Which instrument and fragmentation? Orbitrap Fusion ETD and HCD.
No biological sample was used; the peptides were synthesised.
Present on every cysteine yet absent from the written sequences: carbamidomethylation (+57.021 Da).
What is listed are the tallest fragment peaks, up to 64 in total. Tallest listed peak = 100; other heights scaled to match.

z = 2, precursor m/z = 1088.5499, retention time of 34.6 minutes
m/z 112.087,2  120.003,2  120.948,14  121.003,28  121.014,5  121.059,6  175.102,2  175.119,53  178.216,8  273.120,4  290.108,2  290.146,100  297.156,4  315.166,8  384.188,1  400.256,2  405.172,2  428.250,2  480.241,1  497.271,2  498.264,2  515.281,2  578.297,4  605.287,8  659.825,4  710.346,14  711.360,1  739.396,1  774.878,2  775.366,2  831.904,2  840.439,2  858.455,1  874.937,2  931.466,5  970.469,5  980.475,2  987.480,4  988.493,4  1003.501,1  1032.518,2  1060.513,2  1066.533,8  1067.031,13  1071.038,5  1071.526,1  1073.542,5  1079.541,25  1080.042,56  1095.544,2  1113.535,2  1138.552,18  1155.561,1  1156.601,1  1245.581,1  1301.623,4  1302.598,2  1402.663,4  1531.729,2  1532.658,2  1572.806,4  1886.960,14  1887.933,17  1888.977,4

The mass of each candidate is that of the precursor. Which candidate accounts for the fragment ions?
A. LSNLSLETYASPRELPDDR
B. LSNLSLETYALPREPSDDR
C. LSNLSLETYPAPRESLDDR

Answer: C
For the b and y ions, the match counts are 16 for A, 16 for B and 18 for C.

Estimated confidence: almost certain, 99%
Fragment assignments: 290.15 is y2, 1080.04 is prec-NH3^2, 175.12 is y1, 1079.54 is prec-H2O^2, 1138.55 is y10-NH3, 1887.93 is b17 iso1, 710.35 is y12^2, 1886.96 is b17, 605.29 is y5, 315.17 is b3, 931.47 is y16^2, 970.47 is y8-NH3, 988.49 is y17^2, 659.83 is y11^2, 1402.66 is y12-NH3, 1301.62 is y11-NH3, 578.30 is y10^2, 273.12 is y2-NH3, 297.16 is b3-H2O, 987.48 is y8, 112.09 is imm. R-NH3, 428.25 is b4, 515.28 is b5, 840.44 is b8-H2O, 874.94 is y15^2, 497.27 is b5-H2O, 405.17 is y3, 400.26 is a4, 774.88 is y13^2, 1003.50 is b9-H2O, 739.40 is b7-H2O, 858.46 is b8, 1155.56 is y10